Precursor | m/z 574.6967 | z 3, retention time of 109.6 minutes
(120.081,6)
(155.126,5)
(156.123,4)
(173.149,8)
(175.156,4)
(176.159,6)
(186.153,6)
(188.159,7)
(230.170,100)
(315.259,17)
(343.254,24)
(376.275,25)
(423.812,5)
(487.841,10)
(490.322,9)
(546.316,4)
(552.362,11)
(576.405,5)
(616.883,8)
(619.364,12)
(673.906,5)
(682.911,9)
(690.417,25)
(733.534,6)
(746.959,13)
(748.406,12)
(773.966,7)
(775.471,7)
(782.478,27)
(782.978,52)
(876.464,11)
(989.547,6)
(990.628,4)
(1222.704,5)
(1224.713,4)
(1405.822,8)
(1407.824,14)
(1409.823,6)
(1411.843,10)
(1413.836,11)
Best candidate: [+229.1629]-LFEEQLK[+229.1629]K[+229.1629] - very strong, 99%
Modified residues: a TMT 6/10/11-plex tag on the N-terminus, a TMT 6/10/11-plex tag on K7 and a TMT 6/10/11-plex tag on K8
Chemical formula: C72[13C]12H139N14[15N]3O20
Theoretical neutral mass: 1721.0696 Da
Mass error: -0.8 ppm
Bonds covered: 7 of 7
Protein match: Tyrosine-protein phosphatase non-receptor type 23 (Ptpn23, Q6PB44)
Taxon: Mus musculus
Residues whose order the peaks leave open: none
Explained peaks: whole tag (230.17) | y1 (376.28) | y7^2+ (690.42) | b1 (343.25) | a1 (315.26) | b4 (748.41) | b3 (619.36) | b5 (876.46) | y5^2+ (552.36) | y4^2+ (487.84) | b2 (490.32) | y6^2+ (616.88) | y2 (733.53) | immonium F (120.08) | b6 (989.55) | b7^2+ (673.91) | y3^2+ (423.81)

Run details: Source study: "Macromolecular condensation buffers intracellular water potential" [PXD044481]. The sample originates from Mus musculus. The sample: material: primary lung fibroblasts; tmt channels: control, hypoosmotic, hyperosmotic, low temperature, high temperature (duplicates) mixed in one run. Cleaved with trypsin. Instrument: Q Exactive (fragmentation by HCD).